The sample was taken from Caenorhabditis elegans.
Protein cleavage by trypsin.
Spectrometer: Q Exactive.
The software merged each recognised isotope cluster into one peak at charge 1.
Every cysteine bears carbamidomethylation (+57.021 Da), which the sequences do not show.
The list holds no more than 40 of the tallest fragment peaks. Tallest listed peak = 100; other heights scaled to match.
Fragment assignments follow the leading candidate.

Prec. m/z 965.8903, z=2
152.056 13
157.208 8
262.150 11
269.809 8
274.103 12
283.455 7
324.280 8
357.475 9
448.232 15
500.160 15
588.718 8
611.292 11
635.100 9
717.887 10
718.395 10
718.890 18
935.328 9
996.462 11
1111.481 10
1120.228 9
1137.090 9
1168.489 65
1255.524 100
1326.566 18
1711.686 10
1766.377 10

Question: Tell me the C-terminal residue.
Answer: That is arginine (R).

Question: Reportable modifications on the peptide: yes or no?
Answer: No, none.

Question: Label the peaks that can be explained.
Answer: {"y10+": 1255.52, "y9+": 1168.49, "y11+": 1326.57, "b5-H2O+": 500.16, "y3+": 448.23, "b3+": 274.10, "y7+": 996.46, "y4+": 611.29, "y2+": 262.15, "y8+": 1111.48, "b10+": 935.33}

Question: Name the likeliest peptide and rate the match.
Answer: SGEEDSASGDEQQYWSR (99%)

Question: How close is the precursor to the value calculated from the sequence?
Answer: Theoretical m/z = 965.8879, thus error = +2.5 ppm.